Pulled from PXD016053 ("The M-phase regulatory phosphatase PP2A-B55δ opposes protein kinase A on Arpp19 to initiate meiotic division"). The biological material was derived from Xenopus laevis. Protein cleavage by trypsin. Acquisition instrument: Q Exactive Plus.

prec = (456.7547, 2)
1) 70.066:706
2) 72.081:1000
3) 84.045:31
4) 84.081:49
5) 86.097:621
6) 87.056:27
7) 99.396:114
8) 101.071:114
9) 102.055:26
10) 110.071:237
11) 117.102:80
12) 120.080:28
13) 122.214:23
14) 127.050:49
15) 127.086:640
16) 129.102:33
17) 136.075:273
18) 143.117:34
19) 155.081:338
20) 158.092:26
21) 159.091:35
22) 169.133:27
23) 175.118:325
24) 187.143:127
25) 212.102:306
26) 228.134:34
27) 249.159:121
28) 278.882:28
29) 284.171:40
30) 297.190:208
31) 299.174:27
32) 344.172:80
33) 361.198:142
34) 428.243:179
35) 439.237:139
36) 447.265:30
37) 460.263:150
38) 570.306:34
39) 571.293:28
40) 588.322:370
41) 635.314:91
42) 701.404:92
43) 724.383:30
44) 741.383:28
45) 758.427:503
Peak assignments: {"175.118": "y1", "361.198": "y2", "460.263": "y3", "588.322": "y4", "701.404": "y5", "758.427": "y6", "428.243": "y7++", "155.081": "b2", "212.102": "b3", "158.092": "y1-NH3", "344.172": "y2-NH3", "571.293": "y4-NH3", "127.086": "a2", "228.134": "internal QV", "70.066": "Imm-P", "72.081": "Imm-V", "84.045": "Imm-Q-NH3", "86.097": "Imm-L/I", "101.071": "Imm-Q", "159.091": "Imm-W"}
Best hit: GPGLQVWR - 99%
Molecular formula: C42H65N13O10 | Theoretical neutral mass: 911.4977 Da | Precursor mass error: -3.2 ppm | Cleavages seen: 7 of 7 | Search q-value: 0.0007 | From protein: Gelsolin (gsn.S, A0A8J0TN99) | Position in protein: 30-37 | Organism: Xenopus laevis | Stretches of unproven order: none